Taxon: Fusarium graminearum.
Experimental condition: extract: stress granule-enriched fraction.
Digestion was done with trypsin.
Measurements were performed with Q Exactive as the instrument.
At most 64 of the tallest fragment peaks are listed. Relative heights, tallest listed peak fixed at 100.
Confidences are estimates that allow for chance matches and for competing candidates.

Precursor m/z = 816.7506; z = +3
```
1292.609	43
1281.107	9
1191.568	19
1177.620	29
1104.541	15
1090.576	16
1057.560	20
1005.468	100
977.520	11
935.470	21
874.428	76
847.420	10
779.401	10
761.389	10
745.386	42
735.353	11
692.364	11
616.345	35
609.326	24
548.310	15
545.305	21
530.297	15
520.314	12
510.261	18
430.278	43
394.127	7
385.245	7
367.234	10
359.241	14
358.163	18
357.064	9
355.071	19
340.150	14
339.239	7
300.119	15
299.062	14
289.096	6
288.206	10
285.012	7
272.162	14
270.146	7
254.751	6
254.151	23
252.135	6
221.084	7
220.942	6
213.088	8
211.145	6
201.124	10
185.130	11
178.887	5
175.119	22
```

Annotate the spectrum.
175.119: y1 +R
288.206: y2 +I
359.241: y3 +A
430.278: y4 +A
545.305: y5 +D
616.345: y6 +A
745.386: y7 +E
874.428: y8 +E
1005.468: y9 +M
1104.541: y10 +V
1191.568: y11 +S
1292.609: y12 +T
185.130: b2 +LA
272.162: b3 +S
385.245: b4 +L
548.310: b5 +Y
847.420: b8 +PDS
1057.560: b10 +PL
254.151: b3-18
367.234: b4-18
530.297: b5-18
520.314: a5
201.124: internal-SL
211.145: internal-PL
213.088: internal-PD
300.119: internal-PDS
510.261: internal-PDSPL
609.326: internal-PDSPLV

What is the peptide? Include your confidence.
1. LASLYPDSPLVTSVMEEADAAIR (very strong)

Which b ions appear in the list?
b2, b3, b4, b5, b8 and b10.